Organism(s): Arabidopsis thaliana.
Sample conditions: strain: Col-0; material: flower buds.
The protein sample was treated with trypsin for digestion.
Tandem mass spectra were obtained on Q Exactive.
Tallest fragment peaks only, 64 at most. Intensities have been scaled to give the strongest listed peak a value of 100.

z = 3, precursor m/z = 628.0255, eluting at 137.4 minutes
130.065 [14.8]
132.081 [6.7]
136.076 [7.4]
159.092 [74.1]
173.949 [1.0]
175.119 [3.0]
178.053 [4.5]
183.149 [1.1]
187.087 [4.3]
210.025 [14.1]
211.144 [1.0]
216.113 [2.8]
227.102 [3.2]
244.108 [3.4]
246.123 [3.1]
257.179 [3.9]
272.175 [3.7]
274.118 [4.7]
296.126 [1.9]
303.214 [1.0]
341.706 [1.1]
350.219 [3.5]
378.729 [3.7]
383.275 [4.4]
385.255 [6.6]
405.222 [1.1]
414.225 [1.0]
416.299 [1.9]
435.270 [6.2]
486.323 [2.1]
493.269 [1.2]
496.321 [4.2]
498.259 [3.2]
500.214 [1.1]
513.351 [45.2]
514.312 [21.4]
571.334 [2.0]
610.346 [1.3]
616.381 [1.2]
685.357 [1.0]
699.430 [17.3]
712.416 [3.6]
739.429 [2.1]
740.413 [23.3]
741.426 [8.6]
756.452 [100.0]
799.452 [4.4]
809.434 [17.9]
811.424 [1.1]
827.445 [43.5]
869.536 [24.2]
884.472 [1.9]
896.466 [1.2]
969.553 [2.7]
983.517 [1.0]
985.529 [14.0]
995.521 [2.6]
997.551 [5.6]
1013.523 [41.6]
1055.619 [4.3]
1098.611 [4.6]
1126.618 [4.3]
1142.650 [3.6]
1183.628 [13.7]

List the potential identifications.
1. RILMPESWIGWPLRK (almost certain, 99%)

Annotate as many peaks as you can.
756.452	y6
159.092	Imm-W
513.351	y4
827.445	b7
1013.523	b8
869.536	y7
740.413	b6
514.312	b4
809.434	b7-18
699.430	y5
985.529	a8
1183.628	b10
435.270	y7^2+
274.118	int. SW
1098.611	a9
383.275	b3
799.452	a7
1055.619	y8
1126.618	b9
496.321	y4-17
257.179	y4^2+
378.729	y6^2+
1142.650	y9
712.416	a6
350.219	y5^2+
244.108	int. GW
227.102	int. PE
498.259	b8-18^2+
246.123	int. SW-28
216.113	int. GW-28
995.521	b8-18
739.429	y6-17
486.323	a4
416.299	y3
341.706	y5-17^2+
500.214	int. PESW
183.149	int. PL-28
405.222	b7-18^2+
211.144	int. PL
685.357	b11^2+
414.225	b7^2+
303.214	y2